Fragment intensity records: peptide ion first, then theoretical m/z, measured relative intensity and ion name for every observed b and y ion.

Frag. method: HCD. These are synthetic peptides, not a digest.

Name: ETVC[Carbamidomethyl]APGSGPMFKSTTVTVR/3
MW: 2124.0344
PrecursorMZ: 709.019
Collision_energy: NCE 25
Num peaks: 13
231.0975 3 b2
330.1660 1 b3
490.1966 2 b4
561.2337 2 b5
633.8474 1 y11++
662.3581 3 y12++
705.8741 1 y13++
734.3848 4 y14++
763.4308 2 y7
782.9113 100 y15++
818.4298 28 y16++
898.4451 27 y17++
947.9793 8 y18++

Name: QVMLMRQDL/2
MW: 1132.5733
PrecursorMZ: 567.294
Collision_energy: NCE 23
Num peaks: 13
132.1019 7 y1
228.1343 31 b2
247.1288 7 y2
359.1747 10 b3
388.2102 7 y6++
453.7304 17 y7++
472.2588 3 b4
501.7466 10 b8++
531.2885 38 y4
662.3290 69 y5
775.4131 45 y6
906.4536 100 y7
1005.5220 7 y8

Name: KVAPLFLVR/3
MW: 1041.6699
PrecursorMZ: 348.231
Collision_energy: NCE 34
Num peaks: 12
175.1190 68 y1
194.1394 3 y3++
228.1707 3 b2
267.6736 2 y4++
274.1874 60 y2
299.2078 55 b3
387.2714 100 y3
396.2605 23 b4
509.3446 22 b5
534.3398 73 y4
647.4239 3 y5
656.4130 4 b6

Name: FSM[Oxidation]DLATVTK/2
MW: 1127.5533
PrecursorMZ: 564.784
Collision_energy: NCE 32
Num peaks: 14
147.1128 40 y1
235.1077 37 b2
248.1605 59 y2
347.2289 24 y3
382.1431 2 b3
447.7337 20 y8++
448.2766 38 y4
491.2497 31 y9++
497.1701 10 b4
519.3137 63 y5
632.3978 42 y6
747.4247 100 y7
894.4601 70 y8
981.4921 57 y9